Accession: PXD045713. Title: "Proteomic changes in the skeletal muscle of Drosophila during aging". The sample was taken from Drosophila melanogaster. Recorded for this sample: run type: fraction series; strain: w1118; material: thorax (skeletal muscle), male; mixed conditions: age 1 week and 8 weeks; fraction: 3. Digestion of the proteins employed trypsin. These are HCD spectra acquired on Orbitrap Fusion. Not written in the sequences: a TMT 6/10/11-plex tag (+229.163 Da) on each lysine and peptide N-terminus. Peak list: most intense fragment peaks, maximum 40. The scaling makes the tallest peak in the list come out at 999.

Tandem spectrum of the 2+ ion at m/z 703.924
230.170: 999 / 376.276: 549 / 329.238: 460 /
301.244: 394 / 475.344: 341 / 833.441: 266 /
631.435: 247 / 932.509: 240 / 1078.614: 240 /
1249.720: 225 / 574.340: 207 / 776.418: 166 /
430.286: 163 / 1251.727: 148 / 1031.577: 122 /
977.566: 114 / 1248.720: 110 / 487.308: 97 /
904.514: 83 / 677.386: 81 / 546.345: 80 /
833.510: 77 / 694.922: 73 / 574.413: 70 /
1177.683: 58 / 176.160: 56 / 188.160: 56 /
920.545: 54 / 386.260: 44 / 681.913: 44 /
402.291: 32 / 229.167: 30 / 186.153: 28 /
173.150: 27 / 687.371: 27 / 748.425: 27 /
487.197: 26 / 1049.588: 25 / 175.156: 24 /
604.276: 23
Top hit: VTGSMAGVVK, 0.99
Elemental formula: C56[13C]8H113N13[15N]2O17S
Calculated monoisotopic mass: 1405.8369 Da
Cleavages seen: 8 of 9
Protein: Charged multivesicular body protein 1, isoform A (Chmp1, Q95SH2)
Residues: 90-99
Protein's organism: Drosophila melanogaster
Measured neutral mass: 1405.833 Da
Labelled peaks: 230.170 cleaved tag | 301.244 a1 | 329.238 b1 | 376.276 y1 | 402.291 a2 | 430.286 b2 | 475.344 y2 | 487.308 b3 | 546.345 a4 | 574.340 b4 | 574.413 y3 | 631.435 y4 | 687.371 b5-H2O | 694.922 prec-H2O^2 | 748.425 a6 | 776.418 b6 | 833.441 b7 | 833.510 y6 | 904.514 a8 | 920.545 y7 | 932.509 b8 | 977.566 y8 | 1031.577 b9 | 1078.614 y9